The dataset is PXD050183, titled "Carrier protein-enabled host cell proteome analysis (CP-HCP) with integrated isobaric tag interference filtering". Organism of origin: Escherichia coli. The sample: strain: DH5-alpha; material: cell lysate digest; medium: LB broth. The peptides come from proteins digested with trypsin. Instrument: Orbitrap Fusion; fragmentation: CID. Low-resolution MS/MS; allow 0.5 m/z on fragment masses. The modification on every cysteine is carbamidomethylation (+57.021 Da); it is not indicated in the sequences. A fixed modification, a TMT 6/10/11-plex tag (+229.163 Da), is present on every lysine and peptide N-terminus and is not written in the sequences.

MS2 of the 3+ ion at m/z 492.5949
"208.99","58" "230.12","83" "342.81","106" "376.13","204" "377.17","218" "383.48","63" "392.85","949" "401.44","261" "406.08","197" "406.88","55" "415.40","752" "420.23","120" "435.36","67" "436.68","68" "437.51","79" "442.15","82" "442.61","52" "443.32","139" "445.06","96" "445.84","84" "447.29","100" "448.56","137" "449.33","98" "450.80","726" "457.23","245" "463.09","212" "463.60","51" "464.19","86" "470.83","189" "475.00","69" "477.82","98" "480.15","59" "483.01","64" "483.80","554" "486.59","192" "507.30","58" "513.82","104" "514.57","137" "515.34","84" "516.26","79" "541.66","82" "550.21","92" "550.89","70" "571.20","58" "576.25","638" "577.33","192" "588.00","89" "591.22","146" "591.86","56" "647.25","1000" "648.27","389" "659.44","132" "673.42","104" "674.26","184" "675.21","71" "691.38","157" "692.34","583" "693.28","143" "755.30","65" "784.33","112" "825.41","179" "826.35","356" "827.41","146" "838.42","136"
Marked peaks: y3 = 463.09 | y4 = 576.25 | y5 = 647.25 | y6 = 784.33 | y6²⁺ = 392.85 | y7²⁺ = 443.32 | y9²⁺ = 550.21 | b1 = 377.17 | b3 = 591.22 | b4 = 692.34 | b5²⁺ = 415.40 | b6²⁺ = 450.80 | b7²⁺ = 507.30 | b8²⁺ = 571.20 | y8-H2O²⁺ = 483.80 | b4-H2O = 674.26 | precursor-H2O³⁺ = 486.59 | y4 isotope = 577.33 | y5 isotope = 648.27 | b4-H2O isotope = 675.21 | b4 isotope = 693.28
Candidates:
#1 FDVTHALQCR [very strong, 99%]
PTMs: only the fixed ones; Calculated monoisotopic mass: 1474.7554 Da; Precursor error: +5.1 ppm; Matched intensity: 60%; Bonds covered: 7 of 9; Species: Escherichia coli; Cleavage: one end was not made by the enzyme; Stretches of unproven order: D2-V3, C9-R10